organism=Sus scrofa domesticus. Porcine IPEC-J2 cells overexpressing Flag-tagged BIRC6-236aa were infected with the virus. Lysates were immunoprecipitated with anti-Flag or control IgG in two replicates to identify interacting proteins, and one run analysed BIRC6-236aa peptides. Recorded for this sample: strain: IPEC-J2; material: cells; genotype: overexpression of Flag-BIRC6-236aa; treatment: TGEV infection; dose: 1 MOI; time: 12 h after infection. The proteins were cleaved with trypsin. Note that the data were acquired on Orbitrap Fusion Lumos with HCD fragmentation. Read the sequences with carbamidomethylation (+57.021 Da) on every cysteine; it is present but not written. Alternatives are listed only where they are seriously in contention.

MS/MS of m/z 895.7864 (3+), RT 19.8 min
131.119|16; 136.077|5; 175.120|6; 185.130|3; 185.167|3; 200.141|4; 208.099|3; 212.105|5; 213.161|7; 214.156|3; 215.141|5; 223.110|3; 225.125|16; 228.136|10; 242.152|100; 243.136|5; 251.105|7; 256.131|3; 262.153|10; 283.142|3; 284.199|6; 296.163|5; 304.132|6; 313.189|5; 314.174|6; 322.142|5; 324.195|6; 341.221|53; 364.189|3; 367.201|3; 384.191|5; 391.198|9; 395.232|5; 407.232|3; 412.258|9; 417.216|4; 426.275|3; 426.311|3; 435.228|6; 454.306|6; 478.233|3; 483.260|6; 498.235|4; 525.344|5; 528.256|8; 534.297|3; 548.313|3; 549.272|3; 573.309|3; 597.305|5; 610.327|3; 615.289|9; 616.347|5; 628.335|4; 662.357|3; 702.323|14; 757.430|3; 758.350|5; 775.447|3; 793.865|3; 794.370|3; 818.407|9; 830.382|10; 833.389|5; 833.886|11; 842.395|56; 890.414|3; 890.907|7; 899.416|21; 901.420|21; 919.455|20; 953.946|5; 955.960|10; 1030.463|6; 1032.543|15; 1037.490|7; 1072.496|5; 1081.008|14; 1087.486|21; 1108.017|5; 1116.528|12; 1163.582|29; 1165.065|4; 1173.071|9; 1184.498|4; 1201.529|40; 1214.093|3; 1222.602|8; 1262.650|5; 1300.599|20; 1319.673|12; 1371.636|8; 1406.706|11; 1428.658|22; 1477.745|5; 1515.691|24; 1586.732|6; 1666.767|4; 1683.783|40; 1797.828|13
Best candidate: LQVLASYINPASGAVNGEAQSSHESR
Estimated confidence: confident
Alternatives: none in contention
Modifications: none | Precursor mass error: +8.2 ppm | Backbone bonds with an ion: 24 of 25 | Cleavage: one end was not made by the enzyme | Residues the ladder does not order: L1-Q2
Ions assigned: 136.077 = imm(Y); 175.120 = y1; 185.130 = int. LA; 185.167 = int. VL-CO; 200.141 = int. QV-CO; 212.105 = int. NP; 213.161 = int. VL; 214.156 = a2; 223.110 = int. SY-CO; 225.125 = b2-NH3; 228.136 = int. QV; 242.152 = b2; 251.105 = int. SY; 256.131 = int. PAS; 262.153 = y2; 283.142 = int. NPA; 284.199 = int. VLA; 304.132 = int. ASY-H2O; 322.142 = int. ASY; 324.195 = b3-NH3; 341.221 = b3; 364.189 = int. SYI; 384.191 = int. PASGA; 391.198 = y3; 412.258 = int. QVLA; 426.311 = a4; 435.228 = int. LASY; 454.306 = b4; 478.233 = int. SYIN; 483.260 = int. PASGAV; 525.344 = b5; 528.256 = y4; 615.289 = y5; 702.323 = y6; 757.430 = b7-H2O; 758.350 = y15^2; 775.447 = b7; 793.865 = y16^2; 794.370 = y16^2 13C; 830.382 = y7; 833.389 = y17-H2O^2; 833.886 = y17-NH3^2; 842.395 = y17^2; 890.414 = y18-H2O^2; 890.907 = y18-NH3^2; 899.416 = y18^2; 901.420 = y8; 955.960 = y19^2; 1030.463 = y9; 1037.490 = y20^2; 1072.496 = y21-NH3^2; 1081.008 = y21^2; 1087.486 = y10; 1108.017 = y22-NH3^2; 1116.528 = y22^2; 1173.071 = y23^2; 1184.498 = y11-NH3; 1201.529 = y11; 1214.093 = y24-NH3^2; 1222.602 = y24^2; 1300.599 = y12; 1371.636 = y13; 1428.658 = y14; 1515.691 = y15; 1586.732 = y16; 1666.767 = y17-NH3; 1683.783 = y17; 1797.828 = y18